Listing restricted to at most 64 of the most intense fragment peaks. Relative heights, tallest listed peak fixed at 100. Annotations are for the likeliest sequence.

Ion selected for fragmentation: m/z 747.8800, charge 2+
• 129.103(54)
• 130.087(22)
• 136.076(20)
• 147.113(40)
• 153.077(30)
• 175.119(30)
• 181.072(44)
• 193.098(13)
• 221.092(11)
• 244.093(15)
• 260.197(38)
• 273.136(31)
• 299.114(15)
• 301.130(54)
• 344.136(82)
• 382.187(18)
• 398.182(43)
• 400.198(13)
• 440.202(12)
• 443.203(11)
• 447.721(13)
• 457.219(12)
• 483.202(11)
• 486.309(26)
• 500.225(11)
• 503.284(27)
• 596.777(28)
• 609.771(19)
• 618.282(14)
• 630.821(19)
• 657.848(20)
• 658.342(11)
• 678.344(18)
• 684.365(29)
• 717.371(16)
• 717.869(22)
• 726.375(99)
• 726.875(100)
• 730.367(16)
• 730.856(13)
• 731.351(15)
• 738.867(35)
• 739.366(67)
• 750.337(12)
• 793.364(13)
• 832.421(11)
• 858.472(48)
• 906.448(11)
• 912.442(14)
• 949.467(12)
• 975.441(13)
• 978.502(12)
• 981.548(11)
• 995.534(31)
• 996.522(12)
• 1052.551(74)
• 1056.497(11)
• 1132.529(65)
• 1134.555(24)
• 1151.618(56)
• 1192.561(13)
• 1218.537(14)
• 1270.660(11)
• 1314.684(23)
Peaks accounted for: 147.113 y1 | 260.197 y2 | 503.284 y4 | 858.472 y8 | 995.534 y9 | 1052.551 y10 | 1151.618 y11 | 1314.684 y12 | 657.848 y12^2 | 181.072 b1 | 344.136 b2 | 443.203 b3 | 500.225 b4 | 440.202 b8^2 | 618.282 b11^2 | 129.103 y1-H2O | 130.087 y1-NH3 | 978.502 y9-NH3 | 975.441 b9-NH3 | 1218.537 b11-NH3 | 609.771 b11-NH3^2 | 153.077 a1 | 738.867 precursor-H2O^2 | 739.366 precursor-NH3^2 | 244.093 int. NE | 457.219 int. YVGH | 136.076 Imm-Y
Match: [Carbamyl]-HYVGHGNAINELK
Probability correct: 0.90
Mods: carbamylation on the N-terminus; Chemical formula: C65H99N21O20; Calculated mass: 1493.7375 Da; Precursor error: +5.3 ppm; Explained intensity: 49%; Backbone bonds with an ion: 9 of 12; Source protein: Polycomb protein EED (EED, O75530); Residues: 185-197; Observed mass: 1493.745 Da

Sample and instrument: The analysed material came from Homo sapiens. Recorded for this sample: run type: fraction series; strain: HEK293; material: cells; dose: 250 µg peptide; fraction: 05. Digested with trypsin. Acquired with HCD fragmentation.